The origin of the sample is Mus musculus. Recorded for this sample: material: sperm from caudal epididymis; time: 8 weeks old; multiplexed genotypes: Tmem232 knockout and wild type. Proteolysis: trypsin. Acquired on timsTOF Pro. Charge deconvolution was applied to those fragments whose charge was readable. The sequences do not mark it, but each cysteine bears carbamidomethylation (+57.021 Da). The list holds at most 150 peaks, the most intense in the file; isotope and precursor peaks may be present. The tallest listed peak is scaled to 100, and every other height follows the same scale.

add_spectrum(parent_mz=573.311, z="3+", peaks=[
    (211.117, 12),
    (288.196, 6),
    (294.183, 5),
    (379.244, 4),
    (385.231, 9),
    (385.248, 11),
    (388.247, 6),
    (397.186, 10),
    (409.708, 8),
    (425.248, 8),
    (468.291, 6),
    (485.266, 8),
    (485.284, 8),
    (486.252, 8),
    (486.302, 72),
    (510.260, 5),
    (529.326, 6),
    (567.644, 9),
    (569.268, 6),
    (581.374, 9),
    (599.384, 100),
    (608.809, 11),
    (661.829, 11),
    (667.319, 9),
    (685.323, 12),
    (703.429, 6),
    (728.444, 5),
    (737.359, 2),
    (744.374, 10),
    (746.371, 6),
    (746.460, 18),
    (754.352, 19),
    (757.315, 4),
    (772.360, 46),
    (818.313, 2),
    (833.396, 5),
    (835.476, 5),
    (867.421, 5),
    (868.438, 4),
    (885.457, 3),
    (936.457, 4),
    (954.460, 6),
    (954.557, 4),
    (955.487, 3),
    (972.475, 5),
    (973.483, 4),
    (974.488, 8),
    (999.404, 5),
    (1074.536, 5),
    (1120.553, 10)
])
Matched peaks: 385.248 -> y3, 486.302 -> y4, 599.384 -> y5, 746.460 -> y6, 685.323 -> b6, 772.360 -> b7, 885.457 -> b8, 972.475 -> b9, 468.291 -> y4-H2O, 581.374 -> y5-H2O, 728.444 -> y6-H2O, 667.319 -> b6-H2O, 754.352 -> b7-H2O, 867.421 -> b8-H2O, 954.460 -> b9-H2O, 567.644 -> p-NH3+++, 973.483 -> b9 M+1
Candidates, best first:
1. DFIHTASLSFLTPLR (confidence 0.99)
Modified residues: none
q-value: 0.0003
Protein match: Endophilin-B2 (Sh3glb2, Q8R3V5)
Residues: 131-145
Organism: Mus musculus
Precursor neutral mass: 1716.911 Da
Order not fixed by the main ion series: D1-A6, P13-R15